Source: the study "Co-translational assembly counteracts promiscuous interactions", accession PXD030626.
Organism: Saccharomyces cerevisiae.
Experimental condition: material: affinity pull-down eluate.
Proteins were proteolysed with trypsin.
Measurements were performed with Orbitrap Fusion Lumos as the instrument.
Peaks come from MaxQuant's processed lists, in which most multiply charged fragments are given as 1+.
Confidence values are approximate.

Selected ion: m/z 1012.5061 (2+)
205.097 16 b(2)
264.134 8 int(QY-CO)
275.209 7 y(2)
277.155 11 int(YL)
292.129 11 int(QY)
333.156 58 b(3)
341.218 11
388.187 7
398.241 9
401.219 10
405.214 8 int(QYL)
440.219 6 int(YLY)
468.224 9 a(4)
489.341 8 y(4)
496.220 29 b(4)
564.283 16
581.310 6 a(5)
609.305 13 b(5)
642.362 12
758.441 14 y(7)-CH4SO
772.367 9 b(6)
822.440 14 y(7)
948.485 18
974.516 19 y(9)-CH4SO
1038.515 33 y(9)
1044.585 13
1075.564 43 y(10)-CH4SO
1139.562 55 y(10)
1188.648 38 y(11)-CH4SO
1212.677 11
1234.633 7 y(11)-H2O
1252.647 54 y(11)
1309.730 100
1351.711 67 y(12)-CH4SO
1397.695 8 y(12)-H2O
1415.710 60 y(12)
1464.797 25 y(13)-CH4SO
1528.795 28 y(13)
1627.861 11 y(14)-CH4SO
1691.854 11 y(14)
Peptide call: GFQYLYLTSEGM[Oxidation]ETLKK
Match confidence: secure, 99%
Could also be: none in contention
Molecular formula: C92H142N20O29S; Monoisotopic mass: 2022.9972 Da; Bond coverage: 10 of 16; Precursor neutral mass: 2022.998 Da; Stretches of unproven order: G1-F2, S9-E10, G11-E13, T14-L15